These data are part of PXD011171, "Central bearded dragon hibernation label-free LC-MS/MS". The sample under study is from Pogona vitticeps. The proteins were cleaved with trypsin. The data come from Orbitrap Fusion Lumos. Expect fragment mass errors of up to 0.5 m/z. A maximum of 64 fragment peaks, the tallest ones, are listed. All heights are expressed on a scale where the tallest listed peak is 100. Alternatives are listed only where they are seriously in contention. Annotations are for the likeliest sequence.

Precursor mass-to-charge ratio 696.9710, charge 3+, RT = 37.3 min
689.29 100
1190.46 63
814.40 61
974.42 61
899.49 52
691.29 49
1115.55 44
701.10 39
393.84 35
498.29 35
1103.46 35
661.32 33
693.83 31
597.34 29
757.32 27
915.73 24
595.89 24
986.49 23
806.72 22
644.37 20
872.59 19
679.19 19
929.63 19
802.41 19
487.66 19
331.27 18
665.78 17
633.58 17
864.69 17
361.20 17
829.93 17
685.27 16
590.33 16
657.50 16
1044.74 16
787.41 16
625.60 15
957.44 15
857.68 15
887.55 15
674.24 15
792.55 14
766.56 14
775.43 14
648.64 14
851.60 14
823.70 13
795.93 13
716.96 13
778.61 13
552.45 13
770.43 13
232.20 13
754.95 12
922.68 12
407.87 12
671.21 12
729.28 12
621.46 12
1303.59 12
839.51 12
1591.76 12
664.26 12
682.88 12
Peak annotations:
232.20	y(2)
361.20	y(3)
393.84	b(7)²⁺
407.87	y(7)²⁺
498.29	y(4)
552.45	y(9)²⁺
590.33	b(5)
595.89	y(10)²⁺
597.34	y(5)
661.32	a(6)
689.29	b(6)
691.29	parent-H2O³⁺
701.10	y(12)²⁺
757.32	y(6)
787.41	b(14)-H2O²⁺
814.40	y(7)
899.49	b(8)
929.63	b(16)²⁺
974.42	y(8)
986.49	b(9)
1103.46	y(9)
1115.55	b(10)
1190.46	y(10)
1303.59	y(11)
1591.76	b(14)
Possible peptides:
- SGERC(cam)VPLSEC(cam)GC(cam)VHEGR	almost certain, 99%
Modifications: carbamidomethylation on C5, carbamidomethylation on C11 and carbamidomethylation on C13
Elemental formula: C81H133N29O30S3
Explained intensity: 58%
Bond coverage: 12 of 17
Source protein: IgGFc-binding protein-like (LOC110091486, A0A6J0VEL6)
Organism: Pogona vitticeps
Observed mass: 2087.891 Da